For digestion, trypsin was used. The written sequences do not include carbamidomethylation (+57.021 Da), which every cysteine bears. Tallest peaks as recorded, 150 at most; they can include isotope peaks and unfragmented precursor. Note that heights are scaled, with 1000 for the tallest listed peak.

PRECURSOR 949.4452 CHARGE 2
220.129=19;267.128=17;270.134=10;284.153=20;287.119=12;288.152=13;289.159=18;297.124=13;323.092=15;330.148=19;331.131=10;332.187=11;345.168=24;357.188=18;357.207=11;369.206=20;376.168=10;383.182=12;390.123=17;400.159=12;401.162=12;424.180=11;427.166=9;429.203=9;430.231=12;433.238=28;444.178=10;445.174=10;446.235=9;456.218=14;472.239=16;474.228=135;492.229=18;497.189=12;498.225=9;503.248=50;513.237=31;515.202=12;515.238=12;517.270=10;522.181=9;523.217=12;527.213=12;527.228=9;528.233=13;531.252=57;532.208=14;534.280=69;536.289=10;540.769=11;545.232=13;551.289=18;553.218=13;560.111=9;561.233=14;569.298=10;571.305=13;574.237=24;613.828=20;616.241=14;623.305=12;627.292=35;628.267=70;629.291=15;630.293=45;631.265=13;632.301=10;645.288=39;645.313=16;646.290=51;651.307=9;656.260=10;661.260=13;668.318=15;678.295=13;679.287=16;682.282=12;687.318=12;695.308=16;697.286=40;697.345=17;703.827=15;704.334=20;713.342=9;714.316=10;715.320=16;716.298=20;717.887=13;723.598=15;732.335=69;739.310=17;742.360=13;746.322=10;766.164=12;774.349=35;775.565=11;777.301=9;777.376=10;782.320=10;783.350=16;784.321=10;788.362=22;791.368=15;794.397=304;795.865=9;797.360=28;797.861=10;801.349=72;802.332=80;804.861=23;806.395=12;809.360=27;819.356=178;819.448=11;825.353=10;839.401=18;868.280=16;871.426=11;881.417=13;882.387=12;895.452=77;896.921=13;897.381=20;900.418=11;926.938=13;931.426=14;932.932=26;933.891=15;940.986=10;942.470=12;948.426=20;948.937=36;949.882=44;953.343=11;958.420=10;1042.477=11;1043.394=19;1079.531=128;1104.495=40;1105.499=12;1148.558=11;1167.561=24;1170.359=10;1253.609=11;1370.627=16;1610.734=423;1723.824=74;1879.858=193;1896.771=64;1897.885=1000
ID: SSIWGNSSPSTPYTTNAK - 0.99
Error: -5.0 ppm | Share of listed intensity explained: 61%
Annotation: b3 at 288.152 | y3 at 332.187 | internal IWG at 357.188 | y4 at 433.238 | a4 at 446.235 | b4-H2O at 456.218 | b4 at 474.228 | b5-H2O at 513.237 | b5 at 531.252 | y5 at 534.280 | y12++ at 627.292 | b6-NH3 at 628.267 | b6 at 645.288 | y6 at 697.345 | y14-H2O++ at 703.827 | y14-NH3++ at 704.334 | b7-H2O at 714.316 | b7 at 732.335 | y7-NH3 at 777.376 | y7 at 794.397 | y15-NH3++ at 797.360 | y15-NH3++ 13C at 797.861 | b8-H2O at 801.349 | b8-NH3 at 802.332 | b8 at 819.356 | y8 at 895.452 | y17-H2O++ at 896.921 | y10 at 1079.531 | b11 at 1104.495 | b11 13C at 1105.499 | y11-H2O at 1148.558 | y12 at 1253.609 | y15 at 1610.734 | y16 at 1723.824 | prec at 1897.885